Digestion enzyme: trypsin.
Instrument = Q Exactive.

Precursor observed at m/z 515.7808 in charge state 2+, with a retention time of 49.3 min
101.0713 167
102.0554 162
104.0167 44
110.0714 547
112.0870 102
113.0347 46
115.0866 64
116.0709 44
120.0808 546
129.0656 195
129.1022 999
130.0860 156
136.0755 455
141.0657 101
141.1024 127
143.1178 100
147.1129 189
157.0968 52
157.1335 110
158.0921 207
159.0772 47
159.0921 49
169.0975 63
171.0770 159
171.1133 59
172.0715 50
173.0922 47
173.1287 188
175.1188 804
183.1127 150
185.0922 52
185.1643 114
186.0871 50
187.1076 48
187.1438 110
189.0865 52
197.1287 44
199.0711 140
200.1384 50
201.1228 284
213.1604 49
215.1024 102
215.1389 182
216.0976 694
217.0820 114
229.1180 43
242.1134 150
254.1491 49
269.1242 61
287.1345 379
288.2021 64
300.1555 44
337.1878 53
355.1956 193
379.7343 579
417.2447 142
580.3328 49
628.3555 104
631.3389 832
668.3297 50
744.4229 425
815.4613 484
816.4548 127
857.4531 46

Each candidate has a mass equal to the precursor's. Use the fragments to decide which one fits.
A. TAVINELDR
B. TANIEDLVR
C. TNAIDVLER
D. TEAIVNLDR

Choose C, TNAIDVLER. The number of matched b and y ions is 2 for A, 5 for B, 7 for C and 1 for D.

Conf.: very strong
Ion assignments: {"immonium E": 102.0554, "immonium R-NH3": 112.0870, "y1-NH3": 158.0921, "y1": 175.1188, "b2-NH3": 199.0711, "b2": 216.0976, "b3-H2O": 269.1242, "b3": 287.1345, "internal AID": 300.1555, "y3": 417.2447, "y5": 631.3389, "y6": 744.4229, "y7": 815.4613}